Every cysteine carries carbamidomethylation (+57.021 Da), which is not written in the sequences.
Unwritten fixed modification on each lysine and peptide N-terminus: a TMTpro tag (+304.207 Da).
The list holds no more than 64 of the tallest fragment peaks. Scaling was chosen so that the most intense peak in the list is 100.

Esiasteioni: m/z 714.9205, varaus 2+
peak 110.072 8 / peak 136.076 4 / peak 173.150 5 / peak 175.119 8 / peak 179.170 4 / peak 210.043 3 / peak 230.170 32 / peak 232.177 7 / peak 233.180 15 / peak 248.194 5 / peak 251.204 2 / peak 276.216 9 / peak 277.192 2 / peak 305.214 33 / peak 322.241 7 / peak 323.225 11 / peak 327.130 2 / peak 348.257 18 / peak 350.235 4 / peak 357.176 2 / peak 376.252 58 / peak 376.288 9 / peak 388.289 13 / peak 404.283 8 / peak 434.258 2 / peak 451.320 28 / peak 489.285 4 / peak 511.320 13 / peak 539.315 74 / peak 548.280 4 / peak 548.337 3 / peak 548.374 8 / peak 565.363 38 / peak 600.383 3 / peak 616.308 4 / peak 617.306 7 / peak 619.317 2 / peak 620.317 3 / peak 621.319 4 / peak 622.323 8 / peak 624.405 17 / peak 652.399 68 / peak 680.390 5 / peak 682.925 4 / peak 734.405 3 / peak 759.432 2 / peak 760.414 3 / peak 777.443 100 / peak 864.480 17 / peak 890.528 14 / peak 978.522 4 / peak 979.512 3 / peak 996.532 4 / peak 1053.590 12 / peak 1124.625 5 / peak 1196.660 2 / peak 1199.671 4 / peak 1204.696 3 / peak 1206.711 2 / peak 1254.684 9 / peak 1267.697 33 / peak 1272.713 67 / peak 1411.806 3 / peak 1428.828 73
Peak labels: 451.320 = y1+; 565.363 = y2+; 680.390 = y3+; 777.443 = y4+; 890.528 = y5+; 1053.590 = y6+; 376.252 = b1+; 539.315 = b2+; 652.399 = b3+; 864.480 = b5+; 978.522 = b6+; 548.337 = y2-NH3+; 759.432 = y4-H2O+; 760.414 = y4-NH3+; 348.257 = a1+; 511.320 = a2+; 624.405 = a3+; 1428.828 = parent+; 327.130 = int(PDN); 136.076 = immonium Y; 305.214 = tag ion; 979.512 = b6+ iso1
First choice: AYLPDNK
Probability: 99%
Modifications: only the fixed ones
Formula: C53[13C]14H107N11[15N]4O18
Calculated monoisotopic mass: 1427.8270 Da
Backbone bonds with an ion: 6 of 6
Protein match: E3 ubiquitin-protein ligase (DTX3L, A0A9F2RCH3)
Taxon: Python bivittatus
Order not fixed by the main ion series: none

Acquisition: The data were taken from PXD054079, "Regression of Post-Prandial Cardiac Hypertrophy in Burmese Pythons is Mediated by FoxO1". The analysed material came from Python bivittatus. Digestion was done with trypsin. The instrument used was Q Exactive HF-X. The software merged each recognised isotope cluster into one peak at charge 1.